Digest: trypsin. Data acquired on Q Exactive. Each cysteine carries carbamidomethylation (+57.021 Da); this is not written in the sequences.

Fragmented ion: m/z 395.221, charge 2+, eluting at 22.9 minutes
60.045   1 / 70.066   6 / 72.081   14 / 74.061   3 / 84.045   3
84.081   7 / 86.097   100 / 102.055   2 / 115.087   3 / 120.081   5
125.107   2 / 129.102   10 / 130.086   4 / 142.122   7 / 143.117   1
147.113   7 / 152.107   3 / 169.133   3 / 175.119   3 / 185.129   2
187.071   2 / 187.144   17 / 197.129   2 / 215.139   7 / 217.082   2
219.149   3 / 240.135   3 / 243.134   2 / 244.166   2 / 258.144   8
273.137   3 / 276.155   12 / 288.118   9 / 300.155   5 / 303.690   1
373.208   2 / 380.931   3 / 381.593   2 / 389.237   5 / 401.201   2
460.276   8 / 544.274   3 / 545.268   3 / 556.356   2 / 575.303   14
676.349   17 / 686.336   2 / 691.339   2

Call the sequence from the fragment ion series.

The precursor at m/z 395.221, charge 2+, has a neutral mass of 788.427 Da.

y series, reading in from the C-terminus, initial value water plus a proton (19.018):
y1 147.113: +128.095 = K
y2 276.155: +129.042 = E
y3 389.237: +113.082 = L/I
y4 460.276: +71.039 = A
y5 575.303: +115.027 = D
y6 676.349: +101.046 = T
Difference between MH+ and the last y ion: 113.09 = L/I

Beginning at a proton (1.007), read the b ions from the N-terminus:
b2 215.139: +214.132 = a mass that would fit L/I + T
b? 401.201: +186.062 = a mass that would fit W, or A + D, or E + G
Remaining mass between the last b ion and MH+ - H2O: 370.22 = unidentified residues

The matched peptide is LTDAIEK, calculated mass 788.428 Da. The steps do not tell L from I, so the letters chosen there are not shown by the ladders.

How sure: 99%
Fragment assignments: 86.097 (imm. L/I); 187.144 (a2); 676.349 (y6); 575.303 (y5); 276.155 (y2); 129.102 (y1-H2O); 288.118 (internal TDA); 258.144 (y2-H2O); 460.276 (y4); 215.139 (b2); 147.113 (y1); 84.081 (imm. K-NH3); 300.155 (internal DAI); 389.237 (y3); 130.086 (y1-NH3); 74.061 (imm. T); 84.045 (imm. E-H2O); 243.134 (internal IE); 217.082 (internal TD); 187.071 (internal DA); 185.129 (internal AI); 373.208 (a4); 401.201 (b4); 197.129 (b2-H2O); 102.055 (imm. E)